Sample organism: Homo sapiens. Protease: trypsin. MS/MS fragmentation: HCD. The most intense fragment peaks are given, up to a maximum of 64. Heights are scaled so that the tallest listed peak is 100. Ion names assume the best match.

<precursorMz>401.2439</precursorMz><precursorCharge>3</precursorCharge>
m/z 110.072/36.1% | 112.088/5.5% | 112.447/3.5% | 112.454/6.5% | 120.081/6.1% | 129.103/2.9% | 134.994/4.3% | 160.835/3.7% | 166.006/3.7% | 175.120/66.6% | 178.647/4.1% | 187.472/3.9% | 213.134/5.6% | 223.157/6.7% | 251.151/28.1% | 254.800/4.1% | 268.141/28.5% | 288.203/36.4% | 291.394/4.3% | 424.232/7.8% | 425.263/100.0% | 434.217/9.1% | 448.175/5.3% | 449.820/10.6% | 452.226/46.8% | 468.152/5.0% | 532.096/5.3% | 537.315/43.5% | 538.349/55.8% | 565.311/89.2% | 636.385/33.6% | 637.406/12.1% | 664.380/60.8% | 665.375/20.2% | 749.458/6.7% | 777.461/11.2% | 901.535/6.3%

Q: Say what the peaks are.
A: y1 +R (175.12) | y2 +L (288.20) | y3 +H (425.26) | y3²⁺ (213.13) | y4 +I (538.35) | b2 +(-17.03)-QR (268.14) | b4 +PS (452.23) | b5 +L (565.31) | b6 +V (664.38) | b7 +I (777.46) | b4-H2O (434.22) | a4 (424.23) | a5 (537.32) | a6 (636.39) | int IH-CO (223.16) | int IH (251.15) | immonium H (110.07) | immonium R-NH3 (112.09)

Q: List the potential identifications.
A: (-17.03)-QRPSLVIHLR
Conf.: firm, 99%

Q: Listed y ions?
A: y1, y2, y3 and y4.

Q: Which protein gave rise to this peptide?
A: Zinc finger protein 449 (ZNF449, Q6P9G9), residues 474 to 483.